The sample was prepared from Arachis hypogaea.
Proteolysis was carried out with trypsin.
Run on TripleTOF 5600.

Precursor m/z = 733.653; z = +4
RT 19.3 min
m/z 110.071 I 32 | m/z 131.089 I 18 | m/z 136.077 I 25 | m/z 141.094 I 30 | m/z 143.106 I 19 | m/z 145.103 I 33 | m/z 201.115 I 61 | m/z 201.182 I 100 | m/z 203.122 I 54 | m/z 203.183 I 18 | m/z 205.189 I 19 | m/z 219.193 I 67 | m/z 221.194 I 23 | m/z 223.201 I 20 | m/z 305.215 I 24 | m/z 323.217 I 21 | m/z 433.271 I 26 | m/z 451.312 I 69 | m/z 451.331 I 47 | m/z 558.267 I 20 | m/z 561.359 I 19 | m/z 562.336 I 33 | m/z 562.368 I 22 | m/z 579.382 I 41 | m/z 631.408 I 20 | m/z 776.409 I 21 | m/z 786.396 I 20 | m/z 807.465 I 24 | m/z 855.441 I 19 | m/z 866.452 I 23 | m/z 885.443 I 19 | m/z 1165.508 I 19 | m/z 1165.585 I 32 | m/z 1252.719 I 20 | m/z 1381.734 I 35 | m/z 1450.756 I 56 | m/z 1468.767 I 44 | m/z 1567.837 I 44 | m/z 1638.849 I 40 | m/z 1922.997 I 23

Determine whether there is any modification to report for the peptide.
Yes, this peptide has an iTRAQ 8-plex tag on the N-terminus, an iTRAQ 8-plex tag on K2 and an iTRAQ 8-plex tag on K19.

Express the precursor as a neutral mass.
Mass (neutral) 2930.583 Da, computed as (m/z − 1.00728) × 4.

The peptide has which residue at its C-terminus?
Lysine, K.

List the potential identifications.
1. (itraq8)-QK(itraq8)EEEESVAASSGLADLQK(itraq8) (prob. 0.99)

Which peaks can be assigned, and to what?
451.312 [y1], 579.382 [y2], 433.271 [b1], 562.336 [b4++], 1252.719 [b5], 1381.734 [b6], 1468.767 [b7], 1567.837 [b8], 1638.849 [b9], 1450.756 [b7-H2O], 1922.997 [b13-H2O]